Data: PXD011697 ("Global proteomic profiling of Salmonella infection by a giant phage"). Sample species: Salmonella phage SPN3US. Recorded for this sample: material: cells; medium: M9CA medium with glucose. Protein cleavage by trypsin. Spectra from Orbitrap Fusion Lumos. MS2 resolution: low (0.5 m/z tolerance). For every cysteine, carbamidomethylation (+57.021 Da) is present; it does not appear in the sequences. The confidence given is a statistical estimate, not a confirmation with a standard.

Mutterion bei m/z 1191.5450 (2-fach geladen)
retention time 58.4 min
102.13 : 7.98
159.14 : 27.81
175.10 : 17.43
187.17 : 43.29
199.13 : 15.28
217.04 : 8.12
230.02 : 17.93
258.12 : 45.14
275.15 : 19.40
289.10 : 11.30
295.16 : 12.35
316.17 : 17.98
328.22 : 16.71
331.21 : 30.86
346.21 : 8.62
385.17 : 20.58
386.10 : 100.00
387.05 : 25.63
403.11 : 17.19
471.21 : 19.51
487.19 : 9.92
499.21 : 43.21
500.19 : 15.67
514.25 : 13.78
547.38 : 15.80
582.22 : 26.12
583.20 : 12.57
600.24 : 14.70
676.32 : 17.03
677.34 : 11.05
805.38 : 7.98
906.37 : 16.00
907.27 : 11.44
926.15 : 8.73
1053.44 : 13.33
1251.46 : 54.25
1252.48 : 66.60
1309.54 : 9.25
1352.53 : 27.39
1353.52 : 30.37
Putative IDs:
1. SVESEPCQITPTFTEESEGVR [99%]
Modifications: only the fixed ones
Theoretical neutral mass: 2381.0693 Da
Precursor mass error: +2.6 ppm
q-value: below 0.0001
Observed mass: 2381.075 Da
Fragment ions:
y1+ +R 175.10
y3+ +GV 331.21
y5+ +SE 547.38
y6+ +E 676.32
y7+ +E 805.38
y8+ +T 906.37
y9+ +F 1053.44
y11+ +PT 1251.46
y12+ +T 1352.53
y16++ 926.15
b2+ +SV 187.17
b3+ +E 316.17
b4+ +S 403.11
b4-H2O+ 385.17
b5-H2O+ 514.25
a2+ 159.14
y8+ isotope 907.27